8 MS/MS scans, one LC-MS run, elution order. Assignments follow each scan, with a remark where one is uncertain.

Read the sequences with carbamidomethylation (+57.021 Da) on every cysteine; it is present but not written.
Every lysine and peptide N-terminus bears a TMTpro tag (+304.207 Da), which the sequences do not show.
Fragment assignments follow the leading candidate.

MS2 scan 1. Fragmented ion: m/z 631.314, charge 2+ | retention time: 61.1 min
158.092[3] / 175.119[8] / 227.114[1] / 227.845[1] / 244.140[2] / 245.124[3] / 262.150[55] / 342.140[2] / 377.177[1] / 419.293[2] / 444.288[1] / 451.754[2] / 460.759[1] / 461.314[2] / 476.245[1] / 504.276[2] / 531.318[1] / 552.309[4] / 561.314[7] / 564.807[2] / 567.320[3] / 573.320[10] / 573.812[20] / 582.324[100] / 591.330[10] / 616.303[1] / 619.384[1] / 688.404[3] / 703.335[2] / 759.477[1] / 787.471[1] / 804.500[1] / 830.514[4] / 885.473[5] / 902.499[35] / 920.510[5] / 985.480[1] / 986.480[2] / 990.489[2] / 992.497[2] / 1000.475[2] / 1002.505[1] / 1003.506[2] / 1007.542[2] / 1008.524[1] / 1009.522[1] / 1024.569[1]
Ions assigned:
175.119  y(1) +R
262.150  y(2) +S
377.177  y(3) +D
476.245  y(4) +V
461.314  b(1) +R
619.384  b(3) +SA
1000.475  b(6) +S[+79.9663]VD
158.092  y(1)-17
244.140  y(2)-18
245.124  y(2)-17
616.303  y(6)-98
703.335  y(7)-98
531.318  b(2)-17
688.404  b(4)-98
787.471  b(5)-98
902.499  b(6)-98
451.754  b(6)-98^2
582.324  precursor-98^2
Top hit: RSAS[+79.9663]VDSR
Chance of being right: 99%

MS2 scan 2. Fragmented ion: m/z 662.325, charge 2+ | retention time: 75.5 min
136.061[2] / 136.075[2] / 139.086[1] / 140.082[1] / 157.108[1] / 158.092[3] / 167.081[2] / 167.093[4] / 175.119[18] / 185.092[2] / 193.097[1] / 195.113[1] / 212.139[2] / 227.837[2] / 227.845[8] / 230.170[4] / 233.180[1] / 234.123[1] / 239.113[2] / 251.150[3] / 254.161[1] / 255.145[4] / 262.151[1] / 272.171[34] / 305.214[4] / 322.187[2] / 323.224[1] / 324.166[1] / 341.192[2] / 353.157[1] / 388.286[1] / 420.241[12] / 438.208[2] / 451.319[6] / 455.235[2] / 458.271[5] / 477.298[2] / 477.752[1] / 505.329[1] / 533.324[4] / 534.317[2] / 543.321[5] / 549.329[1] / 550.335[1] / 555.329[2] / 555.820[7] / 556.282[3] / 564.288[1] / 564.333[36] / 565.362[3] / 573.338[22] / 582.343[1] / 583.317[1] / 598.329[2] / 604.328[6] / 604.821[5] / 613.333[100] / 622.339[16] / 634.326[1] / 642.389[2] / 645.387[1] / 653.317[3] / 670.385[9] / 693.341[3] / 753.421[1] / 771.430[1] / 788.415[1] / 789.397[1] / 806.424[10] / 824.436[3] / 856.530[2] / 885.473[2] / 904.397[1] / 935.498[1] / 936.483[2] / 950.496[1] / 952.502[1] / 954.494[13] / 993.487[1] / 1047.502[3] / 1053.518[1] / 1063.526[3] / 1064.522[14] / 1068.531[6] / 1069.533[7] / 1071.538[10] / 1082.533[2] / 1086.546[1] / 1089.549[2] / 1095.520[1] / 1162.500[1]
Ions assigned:
175.119  y(1) +R
272.171  y(2) +P
904.397  y(7)
420.241  b(1) +D
533.324  b(2) +L
670.385  b(3) +H
771.430  b(4) +T
885.473  b(5) +N
157.108  y(1)-18
158.092  y(1)-17
254.161  y(2)-18
255.145  y(2)-17
341.192  y(3)-98
455.235  y(4)-98
556.282  y(5)-98
693.341  y(6)-98
806.424  y(7)-98
753.421  b(4)-18
954.494  b(6)-98
477.752  b(6)-98^2
505.329  a(2)
642.389  a(3)
613.333  precursor-98^2
653.317  precursor-18^2
239.113  int. HT
251.150  int. LH
353.157  int. HTN
305.214  whole tag
Top hit: DLHTNS[+79.9663]PR
Chance of being right: 99%

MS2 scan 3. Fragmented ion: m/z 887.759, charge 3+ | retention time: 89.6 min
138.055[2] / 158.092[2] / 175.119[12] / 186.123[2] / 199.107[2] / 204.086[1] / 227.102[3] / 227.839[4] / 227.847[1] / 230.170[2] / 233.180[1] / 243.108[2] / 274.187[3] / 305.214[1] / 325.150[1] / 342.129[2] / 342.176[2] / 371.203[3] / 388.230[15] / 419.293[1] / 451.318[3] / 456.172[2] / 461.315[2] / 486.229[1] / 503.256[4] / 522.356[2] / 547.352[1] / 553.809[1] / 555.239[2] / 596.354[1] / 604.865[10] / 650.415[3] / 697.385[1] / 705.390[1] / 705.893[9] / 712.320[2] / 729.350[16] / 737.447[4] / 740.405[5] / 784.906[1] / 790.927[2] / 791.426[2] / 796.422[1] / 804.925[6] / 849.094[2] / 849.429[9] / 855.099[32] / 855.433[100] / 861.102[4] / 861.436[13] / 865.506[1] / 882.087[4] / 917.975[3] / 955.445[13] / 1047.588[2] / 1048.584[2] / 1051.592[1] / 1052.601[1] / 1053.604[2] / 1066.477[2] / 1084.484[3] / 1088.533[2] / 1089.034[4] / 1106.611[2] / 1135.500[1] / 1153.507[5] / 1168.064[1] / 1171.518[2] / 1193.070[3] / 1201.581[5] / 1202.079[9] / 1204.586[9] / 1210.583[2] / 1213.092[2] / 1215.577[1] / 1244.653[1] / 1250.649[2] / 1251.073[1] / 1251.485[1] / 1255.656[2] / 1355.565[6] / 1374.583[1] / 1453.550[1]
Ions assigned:
175.119  y(1) +R
274.187  y(2) +V
388.230  y(3) +N
503.256  y(4) +D
729.350  y(6) +PE
955.445  y(8) +PE
1084.484  y(9) +E
1251.485  y(10) +S[+79.9663]
1453.550  y(12) +SD
461.315  b(1) +R
547.352  b(4)^2 +KAE
604.865  b(5)^2 +D
705.893  b(7)^2 +SD
158.092  y(1)-17
371.203  y(3)-17
486.229  y(4)-17
712.320  y(6)-17
1066.477  y(9)-18
1153.507  y(10)-98
1355.565  y(12)-98
596.354  b(5)-17^2
697.385  b(7)-17^2
740.405  b(8)-98^2
804.925  b(9)-98^2
917.975  b(11)-98^2
1088.533  b(14)-98^2
855.099  precursor-98^3
882.087  precursor-17^3
199.107  int. EP-28
227.102  int. EP
342.129  int. PED
456.172  int. PEDN
555.239  int. PEDNV
305.214  whole tag
1089.034  b(14)-98^2 iso1
Top hit: RKAEDSDS[+79.9663]EPEPEDNVR
Chance of being right: 99%

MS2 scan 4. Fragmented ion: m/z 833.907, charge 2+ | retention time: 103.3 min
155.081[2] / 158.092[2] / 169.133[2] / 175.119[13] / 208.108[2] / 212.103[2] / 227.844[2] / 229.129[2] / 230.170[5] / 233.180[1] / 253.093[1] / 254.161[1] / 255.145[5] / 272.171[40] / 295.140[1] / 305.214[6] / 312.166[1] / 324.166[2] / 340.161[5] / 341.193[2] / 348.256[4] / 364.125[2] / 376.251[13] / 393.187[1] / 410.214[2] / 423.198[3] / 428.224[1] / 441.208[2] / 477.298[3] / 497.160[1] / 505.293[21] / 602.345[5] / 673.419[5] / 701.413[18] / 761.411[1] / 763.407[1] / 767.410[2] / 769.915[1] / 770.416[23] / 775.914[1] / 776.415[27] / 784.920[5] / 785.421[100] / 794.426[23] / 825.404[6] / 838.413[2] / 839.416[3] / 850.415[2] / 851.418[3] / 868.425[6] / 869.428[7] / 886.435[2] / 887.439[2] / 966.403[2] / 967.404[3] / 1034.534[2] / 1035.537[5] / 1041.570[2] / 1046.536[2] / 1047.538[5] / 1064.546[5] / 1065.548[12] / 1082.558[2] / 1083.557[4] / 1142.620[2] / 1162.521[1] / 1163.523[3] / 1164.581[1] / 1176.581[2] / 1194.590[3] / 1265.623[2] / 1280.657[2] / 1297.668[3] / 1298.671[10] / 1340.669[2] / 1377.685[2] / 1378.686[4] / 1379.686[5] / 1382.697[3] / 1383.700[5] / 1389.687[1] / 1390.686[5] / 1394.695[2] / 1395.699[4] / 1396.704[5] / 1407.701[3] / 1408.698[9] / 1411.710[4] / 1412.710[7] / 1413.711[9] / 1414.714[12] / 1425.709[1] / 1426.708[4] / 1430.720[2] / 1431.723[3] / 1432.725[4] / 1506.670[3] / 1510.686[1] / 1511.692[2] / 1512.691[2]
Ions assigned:
175.119  y(1) +R
272.171  y(2) +P
966.403  y(9)
1162.521  y(11) +PV
376.251  b(1) +A
505.293  b(2) +E
602.345  b(3) +P
701.413  b(4) +V
158.092  y(1)-17
254.161  y(2)-18
255.145  y(2)-17
341.193  y(3)-98
428.224  y(4)-98
868.425  y(9)-98
1064.546  y(11)-98
1297.668  b(11)-98
348.256  a(1)
477.298  a(2)
673.419  a(4)
784.920  precursor-98^2
212.103  int. PGG
340.161  int. PGGQ
441.208  int. PGGQT
305.214  whole tag
Top hit: AEPVPGGQTSS[+79.9663]PR
Chance of being right: 95%

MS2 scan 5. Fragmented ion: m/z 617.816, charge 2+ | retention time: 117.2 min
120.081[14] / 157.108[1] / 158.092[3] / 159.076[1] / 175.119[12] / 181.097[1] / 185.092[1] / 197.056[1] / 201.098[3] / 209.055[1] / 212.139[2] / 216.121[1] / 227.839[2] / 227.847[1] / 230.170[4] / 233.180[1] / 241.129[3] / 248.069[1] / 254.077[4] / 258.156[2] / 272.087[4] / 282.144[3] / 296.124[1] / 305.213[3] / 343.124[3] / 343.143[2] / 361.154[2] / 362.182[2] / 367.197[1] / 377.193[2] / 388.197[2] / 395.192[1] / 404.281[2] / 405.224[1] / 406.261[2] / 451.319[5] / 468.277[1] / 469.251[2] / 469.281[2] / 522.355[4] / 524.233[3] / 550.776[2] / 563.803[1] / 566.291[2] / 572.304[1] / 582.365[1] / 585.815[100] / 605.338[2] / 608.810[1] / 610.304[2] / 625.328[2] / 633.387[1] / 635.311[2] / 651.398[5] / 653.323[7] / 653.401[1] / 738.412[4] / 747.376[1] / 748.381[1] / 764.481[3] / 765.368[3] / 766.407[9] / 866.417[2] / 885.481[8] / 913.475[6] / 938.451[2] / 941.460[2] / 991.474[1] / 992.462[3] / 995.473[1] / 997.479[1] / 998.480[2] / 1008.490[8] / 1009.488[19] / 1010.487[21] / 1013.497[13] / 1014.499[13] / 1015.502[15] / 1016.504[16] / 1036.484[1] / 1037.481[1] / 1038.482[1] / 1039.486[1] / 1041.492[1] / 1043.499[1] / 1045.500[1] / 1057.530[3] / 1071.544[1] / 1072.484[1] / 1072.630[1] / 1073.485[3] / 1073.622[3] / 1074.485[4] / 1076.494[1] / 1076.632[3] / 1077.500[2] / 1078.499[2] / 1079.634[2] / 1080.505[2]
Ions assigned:
175.119  y(1) +R
406.261  b(1) +T
566.291  b(2) +C
653.323  b(3) +S
766.407  b(4) +L
913.475  b(5) +F
157.108  y(1)-18
158.092  y(1)-17
258.156  y(2)-64
405.224  y(3)-64
605.338  y(5)-64
765.368  y(6)-64
635.311  b(3)-18
625.328  a(3)
738.412  a(4)
885.481  a(5)
585.815  precursor-64^2
608.810  precursor-18^2
120.081  immonium F
305.213  whole tag
Top hit: TCSLFM[+15.9949]R
Chance of being right: 90%

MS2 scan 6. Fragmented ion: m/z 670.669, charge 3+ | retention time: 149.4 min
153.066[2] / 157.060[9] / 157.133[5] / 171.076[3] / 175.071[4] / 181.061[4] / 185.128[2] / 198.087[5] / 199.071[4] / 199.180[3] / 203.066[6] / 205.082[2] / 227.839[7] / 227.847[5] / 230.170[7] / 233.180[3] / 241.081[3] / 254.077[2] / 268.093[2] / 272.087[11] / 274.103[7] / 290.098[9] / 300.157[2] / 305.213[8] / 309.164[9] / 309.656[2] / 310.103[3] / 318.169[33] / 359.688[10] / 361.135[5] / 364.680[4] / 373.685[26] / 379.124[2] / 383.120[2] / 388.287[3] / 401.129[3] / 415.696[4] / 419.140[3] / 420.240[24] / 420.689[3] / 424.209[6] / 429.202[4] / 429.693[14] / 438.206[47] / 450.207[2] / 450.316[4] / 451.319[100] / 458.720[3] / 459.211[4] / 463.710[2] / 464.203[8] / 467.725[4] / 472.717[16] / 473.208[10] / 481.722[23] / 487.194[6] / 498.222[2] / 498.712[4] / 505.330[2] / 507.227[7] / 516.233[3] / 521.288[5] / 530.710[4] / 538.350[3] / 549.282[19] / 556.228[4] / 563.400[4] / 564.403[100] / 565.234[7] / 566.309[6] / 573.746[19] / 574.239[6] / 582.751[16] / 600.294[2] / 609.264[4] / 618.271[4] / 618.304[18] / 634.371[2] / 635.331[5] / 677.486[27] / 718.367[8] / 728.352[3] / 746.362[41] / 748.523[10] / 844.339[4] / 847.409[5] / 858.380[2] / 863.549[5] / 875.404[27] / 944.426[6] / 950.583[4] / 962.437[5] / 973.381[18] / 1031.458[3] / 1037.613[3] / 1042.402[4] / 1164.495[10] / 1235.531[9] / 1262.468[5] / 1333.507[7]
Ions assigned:
451.319  y(1) +K
564.403  y(2) +L
677.486  y(3) +L
748.523  y(4) +A
863.549  y(5) +D
950.583  y(6) +S
1037.613  y(7) +S
420.240  b(1) +D
549.282  b(2) +E
844.339  b(4) +S[+79.9663]Q
973.381  b(5) +E
1262.468  b(8) +SSD
1333.507  b(9) +A
618.304  b(3)-98
746.362  b(4)-98
875.404  b(5)-98
962.437  b(6)-98
1042.402  b(6)-18
1164.495  b(8)-98
1235.531  b(9)-98
521.288  a(2)
157.060  int. SS-18
157.133  int. AL-28
175.071  int. SS
185.128  int. AL
203.066  int. SD
272.087  int. SSD-18
274.103  int. SDA
290.098  int. SSD
361.135  int. SSDA
419.140  int. ESSD
305.213  whole tag
Top hit: DES[+79.9663]QESSDALLK
Chance of being right: 99%

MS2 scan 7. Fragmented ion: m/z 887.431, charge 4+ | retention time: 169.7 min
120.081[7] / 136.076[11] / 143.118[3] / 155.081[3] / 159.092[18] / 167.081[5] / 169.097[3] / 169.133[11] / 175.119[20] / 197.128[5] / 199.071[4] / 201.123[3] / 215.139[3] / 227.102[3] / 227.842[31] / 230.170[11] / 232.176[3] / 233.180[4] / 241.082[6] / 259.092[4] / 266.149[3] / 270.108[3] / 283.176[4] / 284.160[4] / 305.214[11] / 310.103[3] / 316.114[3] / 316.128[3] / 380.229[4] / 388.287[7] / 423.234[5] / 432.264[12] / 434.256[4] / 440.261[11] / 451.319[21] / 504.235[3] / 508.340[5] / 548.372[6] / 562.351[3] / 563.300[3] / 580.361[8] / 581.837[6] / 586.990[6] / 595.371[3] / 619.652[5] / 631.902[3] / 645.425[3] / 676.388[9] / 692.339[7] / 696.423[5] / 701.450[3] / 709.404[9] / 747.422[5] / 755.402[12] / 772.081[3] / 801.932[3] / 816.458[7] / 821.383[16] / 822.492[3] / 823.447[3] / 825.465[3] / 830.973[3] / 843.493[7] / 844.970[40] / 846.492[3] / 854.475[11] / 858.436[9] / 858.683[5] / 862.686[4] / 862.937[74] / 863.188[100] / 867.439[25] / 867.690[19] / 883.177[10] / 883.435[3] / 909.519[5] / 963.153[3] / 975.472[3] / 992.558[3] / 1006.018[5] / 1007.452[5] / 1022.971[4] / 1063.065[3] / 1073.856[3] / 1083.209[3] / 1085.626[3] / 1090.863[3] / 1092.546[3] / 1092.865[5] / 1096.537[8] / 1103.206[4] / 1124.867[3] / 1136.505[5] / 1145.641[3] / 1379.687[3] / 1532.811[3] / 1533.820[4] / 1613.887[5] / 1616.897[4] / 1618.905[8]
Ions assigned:
175.119  y(1) +R
440.261  y(4) +PPA
432.264  y(8)^2
992.558  y(9) +E
581.837  y(11)^2 +GL
619.652  y(16)^3
434.256  b(1) +E
563.300  b(2) +E
692.339  b(3) +E
821.383  b(4) +E
1136.505  b(6) +WE
1124.867  b(27)^3
423.234  y(4)-17
676.388  y(6)-17
747.422  y(7)-17
846.492  y(8)-17
1145.641  y(11)-17
801.932  y(15)-98^2
1022.971  b(15)-98^2
862.937  precursor-98^4
883.177  precursor-17^4
266.149  int. PPA
270.108  int. GPD
159.092  immonium W
305.214  whole tag
863.188  precursor-98^4 iso1
883.435  precursor-17^4 iso1
Top hit: EEEEWEATLGPDRES[+79.9663]LEGLEVAPRPPAR
Chance of being right: 85%
Other candidates: EEEEWEAT[+79.9663]LGPDRESLEGLEVAPRPPAR (15%)

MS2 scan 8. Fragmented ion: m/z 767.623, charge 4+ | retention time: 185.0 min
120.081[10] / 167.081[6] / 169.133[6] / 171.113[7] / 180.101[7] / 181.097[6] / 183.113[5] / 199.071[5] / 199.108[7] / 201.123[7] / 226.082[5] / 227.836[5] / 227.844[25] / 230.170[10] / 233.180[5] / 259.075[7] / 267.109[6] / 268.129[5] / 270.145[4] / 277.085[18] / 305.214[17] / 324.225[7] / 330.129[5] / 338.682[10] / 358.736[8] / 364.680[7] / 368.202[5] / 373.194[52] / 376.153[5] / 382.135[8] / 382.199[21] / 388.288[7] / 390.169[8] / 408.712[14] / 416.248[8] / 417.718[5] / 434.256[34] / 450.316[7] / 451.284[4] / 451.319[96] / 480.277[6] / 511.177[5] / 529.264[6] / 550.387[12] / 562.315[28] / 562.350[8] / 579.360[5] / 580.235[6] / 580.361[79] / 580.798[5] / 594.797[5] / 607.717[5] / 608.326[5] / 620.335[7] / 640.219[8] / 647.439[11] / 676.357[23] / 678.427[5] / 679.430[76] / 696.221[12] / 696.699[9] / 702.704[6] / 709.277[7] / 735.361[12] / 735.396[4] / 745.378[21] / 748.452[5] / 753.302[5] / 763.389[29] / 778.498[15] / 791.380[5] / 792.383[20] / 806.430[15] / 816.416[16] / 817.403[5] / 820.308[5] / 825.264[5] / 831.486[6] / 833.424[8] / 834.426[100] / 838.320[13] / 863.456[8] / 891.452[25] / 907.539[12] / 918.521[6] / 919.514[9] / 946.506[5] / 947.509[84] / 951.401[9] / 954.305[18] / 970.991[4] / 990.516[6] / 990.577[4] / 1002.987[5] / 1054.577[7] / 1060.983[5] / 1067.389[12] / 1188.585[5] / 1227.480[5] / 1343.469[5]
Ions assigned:
451.319  y(1) +K
580.361  y(2) +E
679.430  y(3) +V
778.498  y(4) +V
907.539  y(5) +E
1054.577  y(6) +M[+15.9949]
1060.983  y(15)^2
434.256  b(1) +E
562.315  b(2) +Q
676.357  b(3) +N
763.389  b(4) +S
834.426  b(5) +A
947.509  b(6) +L
562.350  y(2)-18
990.577  y(6)-64
745.378  b(4)-18
816.416  b(5)-18
817.403  b(5)-17
735.396  a(4)
806.430  a(5)
919.514  a(6)
171.113  int. PT-28
181.097  int. PT-18
199.108  int. PT
259.075  int. M[+15.9949]E-18
277.085  int. M[+15.9949]E
376.153  int. M[+15.9949]EV
390.169  int. ELM[+15.9949]
696.221  int. PTS[+79.9663]SQD
305.214  whole tag
Top hit: EQNSALPTS[+79.9663]SQDEELM[+15.9949]EVVEK
Chance of being right: 40%
Other candidates: EQNSALPTSS[+79.9663]QDEELM[+15.9949]EVVEK (40%); EQNSALPT[+79.9663]SSQDEELM[+15.9949]EVVEK (15%)

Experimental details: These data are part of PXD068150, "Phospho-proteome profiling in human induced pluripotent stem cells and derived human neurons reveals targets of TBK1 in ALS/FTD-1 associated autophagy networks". Origin (species): Homo sapiens. Conditions of this sample: method: TMTpro 18-plex, Orbitrap HCD MS2. The proteins were cleaved with trypsin. Spectra were acquired by HCD fragmentation.